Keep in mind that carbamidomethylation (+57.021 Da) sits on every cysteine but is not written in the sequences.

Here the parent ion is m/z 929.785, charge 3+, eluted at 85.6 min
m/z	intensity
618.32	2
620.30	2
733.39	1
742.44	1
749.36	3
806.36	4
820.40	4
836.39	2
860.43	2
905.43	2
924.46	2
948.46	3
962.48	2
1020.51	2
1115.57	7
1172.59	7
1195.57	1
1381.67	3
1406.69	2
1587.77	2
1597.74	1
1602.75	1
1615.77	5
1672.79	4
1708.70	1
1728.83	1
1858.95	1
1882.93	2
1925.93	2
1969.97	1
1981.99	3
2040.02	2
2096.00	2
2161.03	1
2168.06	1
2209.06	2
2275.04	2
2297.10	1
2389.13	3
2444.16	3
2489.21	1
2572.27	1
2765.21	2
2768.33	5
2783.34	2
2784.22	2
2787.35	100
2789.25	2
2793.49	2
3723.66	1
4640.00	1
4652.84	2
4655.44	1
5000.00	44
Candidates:
1. TNKFELEKEFDSFGPLVDCWVAR [0.99]
PTMs: only the fixed ones; Formula: C127H187N31O38S; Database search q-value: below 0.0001; Measured neutral mass: 2786.333 Da
Labelled peaks:
precursor	2787.35
y9	1115.57
y10	1172.59
b13	1615.77
b14	1672.79
y6	806.36
y20	2444.16
b11	1381.67
b17	1981.99
y7	905.43
b16	1882.93
y16	1925.93
b5	620.30
y12	1406.69
a13	1587.77
y18	2168.06
y19	2297.10
y21	2572.27
b13-H2O	1597.74
b6	733.39

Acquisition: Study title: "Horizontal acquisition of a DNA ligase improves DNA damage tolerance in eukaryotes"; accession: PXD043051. Taxon: Adineta vaga. Sample conditions: material: whole animal soluble protein extract. The sample was digested using trypsin. Recorded on timsTOF Pro.